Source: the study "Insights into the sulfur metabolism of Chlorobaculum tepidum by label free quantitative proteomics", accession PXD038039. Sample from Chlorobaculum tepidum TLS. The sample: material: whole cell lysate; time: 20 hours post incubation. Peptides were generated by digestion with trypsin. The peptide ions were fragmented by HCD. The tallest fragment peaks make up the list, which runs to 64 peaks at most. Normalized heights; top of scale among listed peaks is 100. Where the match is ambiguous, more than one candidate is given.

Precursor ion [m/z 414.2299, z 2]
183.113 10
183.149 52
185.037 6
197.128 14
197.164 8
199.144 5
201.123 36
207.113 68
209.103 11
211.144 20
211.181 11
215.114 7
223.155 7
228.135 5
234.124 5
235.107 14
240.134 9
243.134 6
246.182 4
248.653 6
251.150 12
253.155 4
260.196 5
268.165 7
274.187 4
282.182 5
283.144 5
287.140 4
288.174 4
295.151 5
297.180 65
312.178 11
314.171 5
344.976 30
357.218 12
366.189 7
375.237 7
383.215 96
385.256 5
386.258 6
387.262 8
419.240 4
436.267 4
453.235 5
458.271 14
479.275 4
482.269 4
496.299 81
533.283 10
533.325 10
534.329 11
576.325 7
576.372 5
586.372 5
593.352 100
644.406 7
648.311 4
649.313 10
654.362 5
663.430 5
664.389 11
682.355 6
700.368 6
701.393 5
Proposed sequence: YAPLAHR
How sure: confident
Modified residues: none; Explained intensity: 61%; Cleavages seen: 5 of 6; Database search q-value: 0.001; Specificity: one end was not made by the enzyme
Peak annotations: 312.178 is y2 | 383.215 is y3 | 496.299 is y4 | 248.653 is y4 2+ | 593.352 is y5 | 297.180 is y5 2+ | 664.389 is y6 | 235.107 is b2 | 295.151 is y2-NH3 | 366.189 is y3-NH3 | 479.275 is y4-NH3 | 576.325 is y5-NH3 | 207.113 is a2 | 183.149 is int(PL-CO) | 209.103 is int(AH) | 211.144 is int(PL) | 282.182 is int(APL) | 419.240 is int(PLAH)